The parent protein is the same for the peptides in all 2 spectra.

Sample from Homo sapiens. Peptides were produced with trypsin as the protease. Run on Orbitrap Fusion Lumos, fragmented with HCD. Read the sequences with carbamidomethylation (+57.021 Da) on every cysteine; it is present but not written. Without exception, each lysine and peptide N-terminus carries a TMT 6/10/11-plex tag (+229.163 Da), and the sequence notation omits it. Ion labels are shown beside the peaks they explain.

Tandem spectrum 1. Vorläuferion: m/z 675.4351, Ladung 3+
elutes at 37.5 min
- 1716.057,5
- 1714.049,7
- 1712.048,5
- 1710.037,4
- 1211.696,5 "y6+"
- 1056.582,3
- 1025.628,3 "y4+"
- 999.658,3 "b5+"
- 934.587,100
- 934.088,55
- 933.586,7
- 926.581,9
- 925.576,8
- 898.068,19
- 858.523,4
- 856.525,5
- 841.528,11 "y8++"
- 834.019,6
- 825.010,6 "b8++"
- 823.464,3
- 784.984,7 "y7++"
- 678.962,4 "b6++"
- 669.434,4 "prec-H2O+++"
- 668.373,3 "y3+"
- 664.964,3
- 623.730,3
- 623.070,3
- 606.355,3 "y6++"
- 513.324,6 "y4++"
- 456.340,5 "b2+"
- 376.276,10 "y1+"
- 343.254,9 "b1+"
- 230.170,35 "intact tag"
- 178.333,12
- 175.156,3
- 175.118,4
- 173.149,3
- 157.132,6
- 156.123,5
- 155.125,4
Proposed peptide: LIKGEKYEK
Match confidence: very strong

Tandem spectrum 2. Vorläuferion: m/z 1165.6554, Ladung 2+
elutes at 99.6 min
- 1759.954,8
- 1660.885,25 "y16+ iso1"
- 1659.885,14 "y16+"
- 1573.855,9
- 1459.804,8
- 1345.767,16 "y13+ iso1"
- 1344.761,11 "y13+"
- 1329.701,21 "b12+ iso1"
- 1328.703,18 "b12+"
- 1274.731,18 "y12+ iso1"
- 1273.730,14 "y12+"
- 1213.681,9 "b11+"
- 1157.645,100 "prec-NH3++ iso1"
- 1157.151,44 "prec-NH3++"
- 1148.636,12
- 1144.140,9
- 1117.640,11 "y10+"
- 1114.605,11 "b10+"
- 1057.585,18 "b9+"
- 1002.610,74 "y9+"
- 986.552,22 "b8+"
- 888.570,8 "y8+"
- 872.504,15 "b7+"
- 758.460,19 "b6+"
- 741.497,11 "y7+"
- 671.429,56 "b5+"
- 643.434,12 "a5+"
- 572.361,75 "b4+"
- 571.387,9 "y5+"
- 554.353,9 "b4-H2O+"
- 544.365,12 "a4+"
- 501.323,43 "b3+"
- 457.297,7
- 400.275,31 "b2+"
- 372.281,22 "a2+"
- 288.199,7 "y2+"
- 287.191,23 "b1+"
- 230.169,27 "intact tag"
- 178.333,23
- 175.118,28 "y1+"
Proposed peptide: GLTAVSNNAGVDNFGLGLLLR
Match confidence: very strong

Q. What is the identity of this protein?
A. Succinyl-CoA:3-ketoacid coenzyme A transferase 1, mitochondrial (OXCT1, P55809).

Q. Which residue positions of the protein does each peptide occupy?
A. GLTAVSNNAGVDNFGLGLLLR (84-104), LIKGEKYEK (269-277).

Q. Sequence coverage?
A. 6%, that is 30 of 520 residues.